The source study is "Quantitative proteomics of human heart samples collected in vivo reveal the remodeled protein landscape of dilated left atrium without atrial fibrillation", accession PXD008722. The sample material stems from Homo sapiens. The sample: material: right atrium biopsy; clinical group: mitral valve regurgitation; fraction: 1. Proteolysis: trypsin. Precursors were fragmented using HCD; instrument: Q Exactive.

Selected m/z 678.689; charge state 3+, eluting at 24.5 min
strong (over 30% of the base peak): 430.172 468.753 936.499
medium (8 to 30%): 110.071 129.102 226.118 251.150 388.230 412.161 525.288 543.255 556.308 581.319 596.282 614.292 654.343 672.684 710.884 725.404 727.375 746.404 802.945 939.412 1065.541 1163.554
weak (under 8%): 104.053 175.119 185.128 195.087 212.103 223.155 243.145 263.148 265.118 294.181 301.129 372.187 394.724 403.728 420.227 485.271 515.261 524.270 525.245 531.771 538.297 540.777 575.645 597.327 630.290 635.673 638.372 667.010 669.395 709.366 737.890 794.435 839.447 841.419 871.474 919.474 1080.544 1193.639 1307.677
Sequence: EYHLAINKEPNSLHGGVR
Assignment confidence: 99%
Chemical formula: C89H140N28O27
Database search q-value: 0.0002
Species: Homo sapiens
Identified fragments: 110.071 Imm-H; 175.119 y1; 185.128 int LA; 195.087 int HG; 212.103 int PN; 223.155 int HL-CO; 243.145 int NK; 251.150 int HL; 263.148 y5++; 265.118 a2; 301.129 int YH; 372.187 int NKE; 388.230 y4; 412.161 b3-H2O; 420.227 y8++; 430.172 b3; 468.753 y9++; 485.271 int INKE; 515.261 a4; 524.270 y10-H2O++; 525.245 b4-H2O; 525.288 y5; 540.777 b9-H2O++; 543.255 b4; 581.319 y16+++; 596.282 b5-H2O; 597.327 y11++; 614.292 b5; 635.673 y17+++; 638.372 y6; 654.343 y12++; 672.684 prec-H2O+++; 709.366 b6-H2O; 710.884 y13++; 725.404 y7; 727.375 b6; 737.890 y14-NH3++; 746.404 y14++; 794.435 y15-NH3++; 802.945 y15++; 839.447 y8; 841.419 b7; 871.474 y16++; 919.474 y9-NH3; 936.499 y9; 1065.541 y10; 1080.544 b9-H2O; 1193.639 y11; 1307.677 y12